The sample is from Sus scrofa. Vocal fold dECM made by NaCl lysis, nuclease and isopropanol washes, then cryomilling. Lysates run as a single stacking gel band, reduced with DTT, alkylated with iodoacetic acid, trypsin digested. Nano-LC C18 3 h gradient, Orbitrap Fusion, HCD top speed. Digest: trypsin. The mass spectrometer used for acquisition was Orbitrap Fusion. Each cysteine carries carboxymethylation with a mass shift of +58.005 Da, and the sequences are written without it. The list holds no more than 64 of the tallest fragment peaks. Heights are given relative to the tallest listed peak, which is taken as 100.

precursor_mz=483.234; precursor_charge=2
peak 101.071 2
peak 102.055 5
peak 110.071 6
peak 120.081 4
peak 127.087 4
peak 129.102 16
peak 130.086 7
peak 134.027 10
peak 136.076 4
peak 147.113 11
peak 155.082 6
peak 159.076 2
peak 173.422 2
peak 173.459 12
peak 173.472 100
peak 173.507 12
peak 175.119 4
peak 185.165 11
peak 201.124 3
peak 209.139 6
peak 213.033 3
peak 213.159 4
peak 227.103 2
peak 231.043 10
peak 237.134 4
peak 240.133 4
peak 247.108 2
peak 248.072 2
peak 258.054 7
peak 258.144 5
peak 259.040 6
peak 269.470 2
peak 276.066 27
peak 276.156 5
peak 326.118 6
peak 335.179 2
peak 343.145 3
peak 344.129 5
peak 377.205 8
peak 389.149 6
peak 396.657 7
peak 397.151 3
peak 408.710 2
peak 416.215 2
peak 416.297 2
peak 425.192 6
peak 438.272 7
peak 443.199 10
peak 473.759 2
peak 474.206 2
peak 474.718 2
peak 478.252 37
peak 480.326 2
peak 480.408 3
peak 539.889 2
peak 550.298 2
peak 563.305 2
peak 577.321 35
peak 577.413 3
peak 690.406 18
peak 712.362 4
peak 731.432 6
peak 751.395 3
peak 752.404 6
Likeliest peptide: CNIVTTEK
Match probability: 0.99
Other candidates: none
Modifications: only the fixed ones | Elemental formula: C39H68N10O16S | Calculated mass: 964.4535 Da | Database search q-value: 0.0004 | Measured neutral mass: 964.453 Da | Order not fixed by the main ion series: C1-N2
Fragment annotation:
478.25 y4
577.32 y5
276.07 b2
690.41 y6
129.10 y1-H2O
147.11 y1
134.03 a1
377.21 y3
130.09 y1-NH3
258.05 b2-H2O
389.15 b3
259.04 b2-NH3
276.16 y2
102.06 E immonium
258.14 y2-H2O
248.07 a2
474.72 precursor-NH3++